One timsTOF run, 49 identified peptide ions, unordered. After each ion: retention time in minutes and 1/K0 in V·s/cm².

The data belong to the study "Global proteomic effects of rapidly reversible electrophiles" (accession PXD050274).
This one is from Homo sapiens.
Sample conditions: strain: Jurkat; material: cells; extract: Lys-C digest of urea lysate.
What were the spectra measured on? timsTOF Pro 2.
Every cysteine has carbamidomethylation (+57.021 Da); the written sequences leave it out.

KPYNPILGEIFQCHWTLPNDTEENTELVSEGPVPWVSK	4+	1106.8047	48.1	0.991
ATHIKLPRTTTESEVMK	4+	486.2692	21.6	0.845
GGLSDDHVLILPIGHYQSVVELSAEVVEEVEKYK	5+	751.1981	53.5	1.055
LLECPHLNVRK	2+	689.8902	22.6	0.982
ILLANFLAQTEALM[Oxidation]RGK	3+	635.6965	44.0	0.931
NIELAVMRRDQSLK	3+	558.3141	26.7	0.825
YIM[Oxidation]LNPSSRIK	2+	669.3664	24.8	0.980
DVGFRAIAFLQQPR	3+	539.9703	39.6	0.830
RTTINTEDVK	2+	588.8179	15.9	0.903
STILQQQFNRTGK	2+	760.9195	24.6	1.035
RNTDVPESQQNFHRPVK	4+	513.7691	16.7	0.800
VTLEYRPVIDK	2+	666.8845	27.4	1.002
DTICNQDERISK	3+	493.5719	17.5	0.782
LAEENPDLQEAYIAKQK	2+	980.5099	26.3	1.179
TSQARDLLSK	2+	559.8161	18.7	0.879
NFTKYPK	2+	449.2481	16.3	0.822
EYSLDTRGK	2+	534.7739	17.9	0.876
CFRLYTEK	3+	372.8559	23.5	0.716
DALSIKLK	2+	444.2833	26.3	0.822
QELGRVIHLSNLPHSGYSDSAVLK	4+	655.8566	30.4	0.959
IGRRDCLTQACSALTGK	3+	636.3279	23.9	0.881
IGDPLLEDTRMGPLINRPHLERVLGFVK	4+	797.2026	40.0	1.029
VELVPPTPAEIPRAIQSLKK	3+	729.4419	37.7	0.942
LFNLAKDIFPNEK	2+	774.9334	38.5	1.073
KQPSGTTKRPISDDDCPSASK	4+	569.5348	13.4	0.866
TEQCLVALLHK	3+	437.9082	31.3	0.737
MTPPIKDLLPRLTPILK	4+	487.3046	41.9	0.847
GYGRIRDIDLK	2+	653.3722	23.0	0.971
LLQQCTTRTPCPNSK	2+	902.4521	18.0	1.111
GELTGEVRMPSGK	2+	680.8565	23.2	0.982
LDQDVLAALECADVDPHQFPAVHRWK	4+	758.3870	39.6	0.947
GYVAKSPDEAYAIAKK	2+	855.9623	21.7	1.093
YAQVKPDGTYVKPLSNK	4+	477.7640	22.5	0.824
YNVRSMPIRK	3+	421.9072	18.9	0.727
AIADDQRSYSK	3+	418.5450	14.8	0.717
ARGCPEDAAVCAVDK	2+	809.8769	20.4	1.054
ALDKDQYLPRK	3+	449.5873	19.5	0.776
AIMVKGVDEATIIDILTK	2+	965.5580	45.7	1.192
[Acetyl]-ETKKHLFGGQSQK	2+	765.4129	32.5	1.063
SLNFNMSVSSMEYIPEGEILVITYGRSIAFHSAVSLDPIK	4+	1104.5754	56.2	1.192
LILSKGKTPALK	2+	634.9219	21.2	1.007
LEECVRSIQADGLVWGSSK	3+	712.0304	33.3	0.974
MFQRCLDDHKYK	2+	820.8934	17.8	1.056
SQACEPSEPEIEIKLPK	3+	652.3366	31.8	0.924
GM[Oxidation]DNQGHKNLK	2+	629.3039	26.7	0.984
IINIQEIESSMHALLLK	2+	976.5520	50.4	1.250
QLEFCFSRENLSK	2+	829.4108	31.5	1.081
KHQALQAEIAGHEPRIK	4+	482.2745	20.7	0.775
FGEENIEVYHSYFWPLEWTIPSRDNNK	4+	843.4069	46.9	1.066